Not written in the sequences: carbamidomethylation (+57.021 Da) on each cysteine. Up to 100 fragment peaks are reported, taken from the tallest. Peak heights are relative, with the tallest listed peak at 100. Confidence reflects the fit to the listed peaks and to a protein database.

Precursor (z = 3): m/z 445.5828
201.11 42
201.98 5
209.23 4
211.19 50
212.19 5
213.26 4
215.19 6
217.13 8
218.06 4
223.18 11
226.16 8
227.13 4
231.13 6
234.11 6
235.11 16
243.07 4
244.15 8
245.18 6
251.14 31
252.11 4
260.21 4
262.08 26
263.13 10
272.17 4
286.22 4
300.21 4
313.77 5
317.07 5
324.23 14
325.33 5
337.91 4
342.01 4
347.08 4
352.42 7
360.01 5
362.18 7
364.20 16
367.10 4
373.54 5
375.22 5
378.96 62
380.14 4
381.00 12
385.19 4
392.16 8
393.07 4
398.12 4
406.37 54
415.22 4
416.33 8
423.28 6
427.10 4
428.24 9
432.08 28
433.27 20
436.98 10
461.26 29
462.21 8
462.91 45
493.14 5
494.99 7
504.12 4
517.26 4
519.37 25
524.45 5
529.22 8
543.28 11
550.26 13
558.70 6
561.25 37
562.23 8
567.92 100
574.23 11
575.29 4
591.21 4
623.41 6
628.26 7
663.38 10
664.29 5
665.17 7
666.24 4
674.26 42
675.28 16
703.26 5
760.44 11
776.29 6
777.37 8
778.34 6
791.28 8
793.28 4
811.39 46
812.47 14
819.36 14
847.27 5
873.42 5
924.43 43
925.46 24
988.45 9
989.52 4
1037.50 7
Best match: AEPILHIEGLDK - 99%
Calculated mass: 1333.7242 Da | Intensity explained: 50% | Cleavages seen: 9 of 11 | Observed mass: 1333.727 Da
Peak identities:
262.08	y2
375.22	y3
432.08	y4
561.25	y5
674.26	y6
811.39	y7
406.37	y7(2+)
924.43	y8
462.91	y8(2+)
1037.50	y9
519.37	y9(2+)
567.92	y10(2+)
201.11	b2
543.28	y5-H2O
378.96	y10(3+) or b7-H2O(2+)
562.23	y5 M+1
675.28	y6 M+1
812.47	y7 M+1
925.46	y8 M+1

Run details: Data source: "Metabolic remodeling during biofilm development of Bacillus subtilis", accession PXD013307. The sample was prepared from Bacillus subtilis subsp. subtilis NCIB 3610 = ATCC 6051 = DSM 10. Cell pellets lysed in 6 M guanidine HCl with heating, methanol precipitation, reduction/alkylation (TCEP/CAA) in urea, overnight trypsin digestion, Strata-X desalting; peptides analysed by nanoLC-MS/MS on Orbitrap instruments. Sample details: strain: NCIB 3610; material: pellicle biofilm cells; time: 28 h. The proteins underwent trypsin digestion. Dissociation method: HCD. Expect fragment mass errors of up to 0.5 m/z.